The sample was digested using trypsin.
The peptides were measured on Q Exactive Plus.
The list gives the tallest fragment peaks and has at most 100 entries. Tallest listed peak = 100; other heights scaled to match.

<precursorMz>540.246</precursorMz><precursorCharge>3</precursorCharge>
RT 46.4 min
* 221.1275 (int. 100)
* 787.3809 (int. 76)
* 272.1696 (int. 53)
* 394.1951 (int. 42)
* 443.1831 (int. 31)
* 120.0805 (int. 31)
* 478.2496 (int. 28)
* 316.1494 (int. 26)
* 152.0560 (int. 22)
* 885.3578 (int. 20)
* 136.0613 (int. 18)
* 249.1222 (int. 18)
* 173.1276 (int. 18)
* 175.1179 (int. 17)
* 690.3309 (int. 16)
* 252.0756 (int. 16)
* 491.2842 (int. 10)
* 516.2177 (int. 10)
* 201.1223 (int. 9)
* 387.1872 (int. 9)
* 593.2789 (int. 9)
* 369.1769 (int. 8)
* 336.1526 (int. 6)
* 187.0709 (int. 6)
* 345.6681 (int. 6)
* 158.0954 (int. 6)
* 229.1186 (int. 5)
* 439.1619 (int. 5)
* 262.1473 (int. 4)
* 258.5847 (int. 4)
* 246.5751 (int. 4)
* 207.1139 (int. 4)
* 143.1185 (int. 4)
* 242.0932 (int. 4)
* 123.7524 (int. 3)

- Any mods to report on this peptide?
  Yes. Modification list: phosphorylation on S12.

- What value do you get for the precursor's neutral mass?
  1617.716 Da, which is the difference m/z − 1.00728 multiplied by 3.

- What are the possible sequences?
  TFSLDAVPPDHS[Phospho]PR
Estimated confidence: 99%

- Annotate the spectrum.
  m/z 120.08: immonium F
m/z 173.13: int(SL-CO)
m/z 175.12: y1
m/z 187.07: int(DA)
m/z 201.12: int(SL)
m/z 221.13: a2
m/z 229.12: int(LD)
m/z 249.12: b2
m/z 272.17: y2
m/z 316.15: int(SLD)
m/z 336.15: b3
m/z 345.67: y6-H3PO4²⁺
m/z 387.19: int(SLDA)
m/z 394.20: y7-H3PO4²⁺
m/z 439.16: y3
m/z 443.18: y7²⁺
m/z 478.25: y4-H3PO4
m/z 593.28: y5-H3PO4
m/z 690.33: y6-H3PO4
m/z 787.38: y7-H3PO4
m/z 885.36: y7